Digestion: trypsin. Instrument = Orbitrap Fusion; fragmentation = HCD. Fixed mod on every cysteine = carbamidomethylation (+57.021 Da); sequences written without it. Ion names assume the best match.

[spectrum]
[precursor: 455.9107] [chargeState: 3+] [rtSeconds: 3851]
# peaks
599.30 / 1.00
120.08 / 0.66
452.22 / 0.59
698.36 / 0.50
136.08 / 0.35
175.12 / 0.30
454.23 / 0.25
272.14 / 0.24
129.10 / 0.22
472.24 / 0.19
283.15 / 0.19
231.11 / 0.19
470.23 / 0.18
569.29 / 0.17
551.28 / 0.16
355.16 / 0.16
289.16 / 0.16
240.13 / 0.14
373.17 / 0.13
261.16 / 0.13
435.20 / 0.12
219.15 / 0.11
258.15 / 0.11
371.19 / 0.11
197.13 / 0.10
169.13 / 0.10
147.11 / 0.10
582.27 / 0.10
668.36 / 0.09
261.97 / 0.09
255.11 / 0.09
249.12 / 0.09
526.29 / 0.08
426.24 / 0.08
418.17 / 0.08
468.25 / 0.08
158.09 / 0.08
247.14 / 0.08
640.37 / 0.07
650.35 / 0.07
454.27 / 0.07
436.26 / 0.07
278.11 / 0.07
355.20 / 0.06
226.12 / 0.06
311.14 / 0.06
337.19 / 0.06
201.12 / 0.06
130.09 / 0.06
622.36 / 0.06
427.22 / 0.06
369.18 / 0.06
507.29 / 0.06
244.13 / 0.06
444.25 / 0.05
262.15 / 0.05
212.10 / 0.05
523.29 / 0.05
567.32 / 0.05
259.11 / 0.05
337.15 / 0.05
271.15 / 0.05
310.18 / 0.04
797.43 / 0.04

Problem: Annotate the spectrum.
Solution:
120.08: imm. F
136.08: imm. Y
158.09: y1-NH3+
169.13: int. VP-CO
175.12: y1+
197.13: int. VP
219.15: int. VF-CO
240.13: b2-H2O+
244.13: int. KD
247.14: int. VF
258.15: b2+
271.15: y2-H2O+
272.14: y2-NH3+
278.11: int. YN
283.15: int. FY-CO
289.16: y2+
311.14: int. FY
355.16: b3-H2O+
373.17: b3+
435.20: y3-NH3+
444.25: a4+
452.22: y3+
454.23: b4-H2O+
472.24: b4+
551.28: b5-H2O+
569.29: b5+
582.27: y4-NH3+
599.30: y4+
640.37: a6+
650.35: b6-H2O+
668.36: b6+
698.36: y5+
797.43: y6+

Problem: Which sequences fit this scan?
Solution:
#1 EKDVPVVFYNR (0.99)

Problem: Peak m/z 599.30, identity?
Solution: mz=599.30; ion=y4+; description=the last 4 residues (FYNR), charge 1+

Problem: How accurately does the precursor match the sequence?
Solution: Error in ppm: +1.0 (calculated m/z 455.9102).

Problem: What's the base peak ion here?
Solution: The ion y4+ gives the peak at m/z 599.30; it corresponds to the last 4 residues (FYNR), charge 1+.

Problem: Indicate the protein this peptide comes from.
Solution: D-galactose/methyl-galactoside binding periplasmic protein MglB (mglB, D5RD12), residues 117 to 127.